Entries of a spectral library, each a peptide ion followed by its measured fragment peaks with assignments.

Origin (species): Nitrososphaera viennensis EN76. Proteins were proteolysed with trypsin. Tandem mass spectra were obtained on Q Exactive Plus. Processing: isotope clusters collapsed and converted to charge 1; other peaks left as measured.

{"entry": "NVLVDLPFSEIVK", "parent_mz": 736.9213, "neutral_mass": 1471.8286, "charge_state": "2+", "peak_list": {"120.081": [12, "imm(F)"], "127.086": 4, "129.102": [2, "y1-H2O"], "141.102": 10, "147.113": [3, "y1"], "159.110": 1, "169.097": 7, "185.164": [11, "VL-CO internal"], "186.124": [100, "a2"], "209.103": 2, "213.160": [6, "VL internal"], "214.119": [82, "b2"], "223.139": 3, "310.177": [2, "b3-NH3"], "327.203": [45, "b3"], "328.184": [14, "LVD internal"], "330.168": [1, "SEI internal"], "359.264": [4, "y3"], "419.229": 2, "426.270": [2, "b4"], "461.203": [4, "PFSE internal"], "574.283": [11, "PFSEI internal"], "671.297": 3, "788.381": 3, "802.400": 2, "819.462": [46, "y7"], "901.457": 4, "932.550": [14, "y8"], "1047.574": [24, "y9"], "1048.562": 5, "1146.640": [23, "y10"], "1259.720": [21, "y11"]}}
Certainty: high, 99%

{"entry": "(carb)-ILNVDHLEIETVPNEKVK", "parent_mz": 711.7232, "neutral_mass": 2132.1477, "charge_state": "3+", "peak_list": {"147.113": [3, "y1"], "157.097": [21, "b1"], "173.128": 1, "199.180": 4, "212.103": [3, "PN internal"], "213.088": 2, "214.154": 1, "215.140": [2, "LE-CO internal"], "223.358": 1, "227.174": 2, "228.134": [2, "LN internal"], "240.133": 1, "243.134": [2, "LE internal"], "244.165": 1, "270.181": [6, "b2"], "326.171": 2, "341.145": [7, "PNE internal"], "341.220": 1, "374.275": [1, "y3"], "384.223": [2, "b3"], "407.238": [1, "y7(2+)"], "469.241": [9, "PNEK internal"], "495.224": [1, "DHLE internal"], "503.320": [2, "y4"], "550.299": 2, "568.308": [11, "PNEKV internal"], "579.291": 1, "608.295": 1, "617.353": [2, "y5"], "692.375": 2, "708.328": 2, "714.414": [100, "y6"], "735.383": [2, "b6"], "768.422": [1, "y13(2+)"], "813.486": [4, "y7"], "821.413": 7, "826.432": 1, "914.537": [8, "y8"], "915.523": 6, "932.504": [4, "y16(2+)"], "932.994": 5, "934.492": 5, "950.458": 2, "960.482": [1, "b8-NH3"], "977.505": [20, "b8"], "980.526": [1, "y17-NH3(2+)"], "1043.572": [7, "y9"], "1047.583": 1, "1063.543": 1, "1090.585": [8, "b9"], "1146.577": 1, "1156.647": [5, "y10"], "1219.633": [2, "b10"], "1259.668": 1, "1285.685": [4, "y11"], "1302.670": [10, "b11-H2O"], "1320.669": [1, "b11"], "1977.067": [12, "y17"]}}
Certainty: fairly high, 90%

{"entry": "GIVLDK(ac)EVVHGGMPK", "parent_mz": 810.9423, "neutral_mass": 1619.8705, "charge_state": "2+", "peak_list": {"126.091": [20, "imm(K(ac)-NH3)"], "129.102": [19, "y1-H2O"], "143.118": [58, "a2"], "147.113": [7, "y1"], "171.113": [75, "b2"], "185.165": 8, "223.271": 5, "225.160": 16, "226.155": [10, "y2-H2O"], "244.165": [100, "y2"], "270.181": [87, "b3"], "286.140": [4, "DK(ac) internal"], "292.706": 3, "328.189": [7, "VLD internal"], "370.538": 4, "383.149": [11, "HGGM internal"], "390.859": 3, "399.227": [15, "b7(2+)"], "432.229": [4, "y4"], "468.381": 3, "489.248": [30, "y5"], "498.292": [4, "b5"], "514.239": 3, "528.256": 3, "574.363": 3, "581.287": 5, "619.814": [6, "y11(2+)"], "626.309": [53, "y6"], "627.323": 6, "676.356": [10, "y12(2+)"], "725.380": [35, "y7"], "824.441": [35, "y8"], "845.419": 4, "953.481": [36, "y9"], "995.456": 8, "1108.550": 16, "1123.597": [32, "y10"], "1207.603": 5, "1238.622": [85, "y11"], "1246.681": [6, "b12"], "1341.566": 4, "1349.711": 7, "1351.709": [40, "y12"], "1377.716": [31, "b13"], "1450.773": [12, "y13"], "1635.283": 4}}
Certainty: fairly high, 90%